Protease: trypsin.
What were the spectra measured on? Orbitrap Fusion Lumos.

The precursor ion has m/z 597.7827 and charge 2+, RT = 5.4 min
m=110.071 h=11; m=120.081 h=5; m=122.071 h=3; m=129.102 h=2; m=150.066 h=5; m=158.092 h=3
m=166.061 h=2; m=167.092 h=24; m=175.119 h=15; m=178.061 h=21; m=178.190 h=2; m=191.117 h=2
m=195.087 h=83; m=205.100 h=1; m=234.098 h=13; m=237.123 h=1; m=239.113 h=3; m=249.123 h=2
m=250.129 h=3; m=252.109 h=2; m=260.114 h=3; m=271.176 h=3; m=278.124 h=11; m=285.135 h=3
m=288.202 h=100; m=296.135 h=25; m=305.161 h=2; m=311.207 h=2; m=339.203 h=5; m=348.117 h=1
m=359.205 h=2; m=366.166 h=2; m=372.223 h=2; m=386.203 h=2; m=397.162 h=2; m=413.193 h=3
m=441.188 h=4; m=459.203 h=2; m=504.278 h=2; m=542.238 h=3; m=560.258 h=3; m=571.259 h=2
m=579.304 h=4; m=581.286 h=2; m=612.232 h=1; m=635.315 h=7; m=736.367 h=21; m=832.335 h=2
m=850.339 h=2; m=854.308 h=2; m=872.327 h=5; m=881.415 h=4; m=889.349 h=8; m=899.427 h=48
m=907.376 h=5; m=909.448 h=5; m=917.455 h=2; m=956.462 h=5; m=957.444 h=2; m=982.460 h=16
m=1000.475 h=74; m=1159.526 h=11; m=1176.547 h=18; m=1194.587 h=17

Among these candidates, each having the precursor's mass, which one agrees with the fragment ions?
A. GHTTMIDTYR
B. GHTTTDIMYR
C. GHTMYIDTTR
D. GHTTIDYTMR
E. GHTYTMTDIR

Option: E; peptide: GHTYTMTDIR. b and y ions matched: 5 for A, 5 for B, 5 for C, 5 for D and 9 for E.

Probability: 99%
Marked peaks:
y1: 175.119
y2: 288.202
y4: 504.278
y5: 635.315
y6: 736.367
y7: 899.427
y8: 1000.475
b2: 195.087
b3: 296.135
y1-NH3: 158.092
y2-NH3: 271.176
y3-NH3: 386.203
y7-H2O: 881.415
y8-H2O: 982.460
b3-H2O: 278.124
b4-H2O: 441.188
b5-H2O: 542.238
b8-H2O: 889.349
a2: 167.092
HT internal: 239.113
TYT internal: 366.166
H immonium: 110.071